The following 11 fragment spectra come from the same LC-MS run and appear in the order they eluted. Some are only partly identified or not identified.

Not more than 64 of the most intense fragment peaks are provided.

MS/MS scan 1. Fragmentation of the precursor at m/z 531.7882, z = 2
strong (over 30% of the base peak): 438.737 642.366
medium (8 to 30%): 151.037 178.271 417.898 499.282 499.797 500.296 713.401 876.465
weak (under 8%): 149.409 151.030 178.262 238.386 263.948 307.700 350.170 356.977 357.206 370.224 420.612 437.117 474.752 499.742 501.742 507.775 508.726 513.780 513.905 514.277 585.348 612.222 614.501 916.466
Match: none found

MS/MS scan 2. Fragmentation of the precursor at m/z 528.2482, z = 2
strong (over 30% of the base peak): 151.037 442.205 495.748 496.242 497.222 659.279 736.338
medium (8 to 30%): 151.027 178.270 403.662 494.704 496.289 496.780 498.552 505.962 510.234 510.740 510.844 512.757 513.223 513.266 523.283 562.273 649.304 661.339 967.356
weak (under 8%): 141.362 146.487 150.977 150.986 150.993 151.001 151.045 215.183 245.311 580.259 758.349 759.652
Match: not identified

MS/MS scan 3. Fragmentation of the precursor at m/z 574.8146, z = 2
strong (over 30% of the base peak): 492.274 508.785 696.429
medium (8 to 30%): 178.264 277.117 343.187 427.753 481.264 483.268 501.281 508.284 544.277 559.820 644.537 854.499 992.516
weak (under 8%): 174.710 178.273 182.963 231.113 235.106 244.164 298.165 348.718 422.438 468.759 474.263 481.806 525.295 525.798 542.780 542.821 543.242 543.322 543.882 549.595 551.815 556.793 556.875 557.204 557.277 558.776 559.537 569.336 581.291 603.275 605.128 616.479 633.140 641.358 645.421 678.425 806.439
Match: RWPKKSAEF
Probability: 95%
Other possibilities: n/a
Molecular formula: C54H81N15O13; Taxon: Homo sapiens
Peak annotations: 277.12 y2-H2O | 343.19 b2 | 348.72 b5++ | 427.75 b7++ | 483.27 b8-H2O++ | 492.27 b8++ | 581.29 y5 | 641.36 int. PKKSAE | 678.43 b5-H2O | 696.43 b5 | 806.44 y7 | 854.50 b7 | 992.52 y8

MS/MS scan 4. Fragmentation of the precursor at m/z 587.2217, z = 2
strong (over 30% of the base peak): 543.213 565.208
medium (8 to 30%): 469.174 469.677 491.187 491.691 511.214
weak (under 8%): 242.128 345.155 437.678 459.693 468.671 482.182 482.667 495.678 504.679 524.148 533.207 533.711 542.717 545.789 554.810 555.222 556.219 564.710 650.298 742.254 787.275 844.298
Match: no reliable match

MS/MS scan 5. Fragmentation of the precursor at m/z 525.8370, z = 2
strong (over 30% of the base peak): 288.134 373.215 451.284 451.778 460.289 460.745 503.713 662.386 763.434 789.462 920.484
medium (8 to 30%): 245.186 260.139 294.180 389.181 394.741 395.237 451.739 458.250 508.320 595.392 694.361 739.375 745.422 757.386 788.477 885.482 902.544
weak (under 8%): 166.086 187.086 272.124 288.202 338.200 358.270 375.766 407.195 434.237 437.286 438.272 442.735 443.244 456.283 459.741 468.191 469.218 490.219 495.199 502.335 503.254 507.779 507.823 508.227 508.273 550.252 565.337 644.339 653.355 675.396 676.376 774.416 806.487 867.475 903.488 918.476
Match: PPVRDKLLL
Probability: 25%
Other possibilities: another sequence or form (75%)
Peak annotations: 245.19 y2 | 294.18 b3 | 338.20 b6-H2O++ | 358.27 y3 | 394.74 b7-H2O++ | 395.24 b7-NH3++ | 451.28 b8-H2O++ | 451.78 b8-NH3++ | 460.29 b8++ | 675.40 b6-H2O | 676.38 b6-NH3 | 788.48 b7-H2O | 789.46 b7-NH3 | 806.49 b7 | 902.54 b8-NH3
Likely co-fragmented peptide: TWTPSALKF, charge 2, m/z 525.78; its peaks: 166.09 y1 | 288.13 b2 | 389.18 b3 | 565.34 y5 | 662.39 y6 | 757.39 b7 | 763.43 y7 | 885.48 b8

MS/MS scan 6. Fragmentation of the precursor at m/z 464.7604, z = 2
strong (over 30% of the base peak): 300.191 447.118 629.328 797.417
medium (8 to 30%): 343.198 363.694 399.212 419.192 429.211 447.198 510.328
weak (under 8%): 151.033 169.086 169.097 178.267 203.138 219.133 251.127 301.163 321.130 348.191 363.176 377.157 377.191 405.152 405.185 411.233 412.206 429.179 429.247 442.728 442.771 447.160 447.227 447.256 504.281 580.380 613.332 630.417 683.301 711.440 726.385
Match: SPAYPIPAL
Probability: 85%
Other possibilities: another sequence or form (15%)
Molecular formula: C45H69N9O12; Taxon: Homo sapiens
Peak annotations: 169.10 int. PA | 203.14 y2 | 300.19 y3 | 419.19 b4 | 429.21 int. PAYP | 510.33 y5 | 629.33 b6 | 726.39 b7 | 797.42 b8

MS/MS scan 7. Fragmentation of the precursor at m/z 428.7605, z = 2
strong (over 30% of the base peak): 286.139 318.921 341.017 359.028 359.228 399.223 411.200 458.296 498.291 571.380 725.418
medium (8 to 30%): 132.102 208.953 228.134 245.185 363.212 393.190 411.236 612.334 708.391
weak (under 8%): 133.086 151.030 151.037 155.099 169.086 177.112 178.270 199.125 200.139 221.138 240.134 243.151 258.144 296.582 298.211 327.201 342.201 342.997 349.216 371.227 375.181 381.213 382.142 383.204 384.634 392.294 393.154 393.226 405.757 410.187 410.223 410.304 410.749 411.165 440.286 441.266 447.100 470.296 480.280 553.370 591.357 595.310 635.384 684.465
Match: DGIIVNII
Probability: 95%
Other possibilities: n/a
Molecular formula: C39H69N9O12; Taxon: Homo sapiens
Peak annotations: 132.10 y1 | 200.14 int. NI-CO | 228.13 int. NI | 245.19 y2 | 258.14 a3 | 286.14 b3 | 327.20 int. IVN | 342.20 y3-NH3 | 359.23 y3 | 371.23 a4 | 381.21 b4-H2O | 399.22 b4 | 440.29 y4-H2O | 441.27 y4-NH3 | 458.30 y4 | 470.30 a5 | 480.28 b5-H2O | 498.29 b5 | 571.38 y5 | 595.31 b6-NH3 | 612.33 b6 | 684.47 y6 | 708.39 b7-NH3 | 725.42 b7

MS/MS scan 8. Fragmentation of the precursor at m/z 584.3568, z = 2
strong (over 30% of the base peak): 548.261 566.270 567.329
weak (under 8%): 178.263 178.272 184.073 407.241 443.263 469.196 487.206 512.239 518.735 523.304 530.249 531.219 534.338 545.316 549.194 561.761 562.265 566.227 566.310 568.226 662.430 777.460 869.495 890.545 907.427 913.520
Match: unidentified

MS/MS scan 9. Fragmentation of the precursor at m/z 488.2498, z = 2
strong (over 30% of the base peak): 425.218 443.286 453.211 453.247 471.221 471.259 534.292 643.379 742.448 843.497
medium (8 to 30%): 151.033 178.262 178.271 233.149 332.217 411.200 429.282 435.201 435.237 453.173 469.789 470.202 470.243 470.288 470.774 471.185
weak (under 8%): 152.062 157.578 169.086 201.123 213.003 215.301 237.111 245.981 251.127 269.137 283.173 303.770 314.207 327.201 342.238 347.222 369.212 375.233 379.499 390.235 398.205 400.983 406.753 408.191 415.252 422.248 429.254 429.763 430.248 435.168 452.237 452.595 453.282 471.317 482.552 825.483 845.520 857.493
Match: no peptide assigned

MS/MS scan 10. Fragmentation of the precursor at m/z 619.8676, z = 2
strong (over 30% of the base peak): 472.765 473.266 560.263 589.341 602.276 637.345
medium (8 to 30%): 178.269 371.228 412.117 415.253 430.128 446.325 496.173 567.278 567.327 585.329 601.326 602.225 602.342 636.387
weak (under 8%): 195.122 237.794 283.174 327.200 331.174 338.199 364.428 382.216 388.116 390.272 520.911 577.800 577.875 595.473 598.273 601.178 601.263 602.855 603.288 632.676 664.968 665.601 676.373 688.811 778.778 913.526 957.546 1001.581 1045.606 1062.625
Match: unknown

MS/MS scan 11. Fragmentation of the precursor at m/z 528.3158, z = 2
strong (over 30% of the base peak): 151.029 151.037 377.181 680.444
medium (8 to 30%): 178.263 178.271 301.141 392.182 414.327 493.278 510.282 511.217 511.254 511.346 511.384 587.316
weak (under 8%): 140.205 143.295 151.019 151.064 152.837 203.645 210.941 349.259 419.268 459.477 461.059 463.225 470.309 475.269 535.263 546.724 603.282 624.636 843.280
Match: no peptide assigned

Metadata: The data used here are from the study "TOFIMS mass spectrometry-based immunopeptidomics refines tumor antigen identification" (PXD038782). Source species: Homo sapiens. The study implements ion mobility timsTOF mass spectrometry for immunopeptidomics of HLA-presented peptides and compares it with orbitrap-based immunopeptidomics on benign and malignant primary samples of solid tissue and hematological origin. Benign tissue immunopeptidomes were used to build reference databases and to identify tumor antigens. Recorded for this sample: extract: HLA ligand immunoaffinity purification; method: Orbitrap Fusion Lumos DDA. Undigested sample; no protease applied. Fragmentation mode: CID.